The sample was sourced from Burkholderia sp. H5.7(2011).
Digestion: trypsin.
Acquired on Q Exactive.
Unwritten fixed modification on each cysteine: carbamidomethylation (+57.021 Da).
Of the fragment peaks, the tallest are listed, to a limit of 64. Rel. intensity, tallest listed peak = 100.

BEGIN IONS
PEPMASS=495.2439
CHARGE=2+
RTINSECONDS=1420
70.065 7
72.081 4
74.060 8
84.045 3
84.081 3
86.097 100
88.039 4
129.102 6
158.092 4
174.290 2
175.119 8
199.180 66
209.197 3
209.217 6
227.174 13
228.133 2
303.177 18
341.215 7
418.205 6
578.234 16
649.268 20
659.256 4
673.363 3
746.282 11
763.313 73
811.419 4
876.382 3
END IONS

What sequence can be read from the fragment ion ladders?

Precursor (2+) at m/z 495.2439: neutral mass 988.473 Da.

Here is the y series, read from the C-terminus and starting from water plus a proton (19.018):
y1 175.119: +156.101 = R
y? 303.177: +128.058 = a gap consistent with Q, or A + G
y? 418.205: +115.028 = D
y? 578.234: +160.029 = C(+57.02)
y? 649.268: +71.034 = A
y? 763.313: +114.045 = N
MH+ minus the last y ion: 226.17 = possibly L/I + L/I

The b-ion series, read from the N-terminus, with a start of 1.007 (one proton):
b2 227.174: +226.167 = possibly L/I + L/I
b3 341.215: +114.041 = N

From these steps alone: [226.167]NACD[128.058]R.

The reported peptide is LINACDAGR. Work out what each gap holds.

The gap of 226.167 is LI, calculated 226.168.
The gap of 128.058 is AG, calculated 128.059.
The peptide's calculated mass is 988.476 Da.

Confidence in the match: high
Fragment ions:
86.097	Imm-L/I
88.039	Imm-D
158.092	y1-NH3
175.119	y1
199.180	a2
227.174	b2
228.133	int. IN
303.177	y3
341.215	b3
418.205	y4
578.234	y5
649.268	y6
746.282	y7-NH3
763.313	y7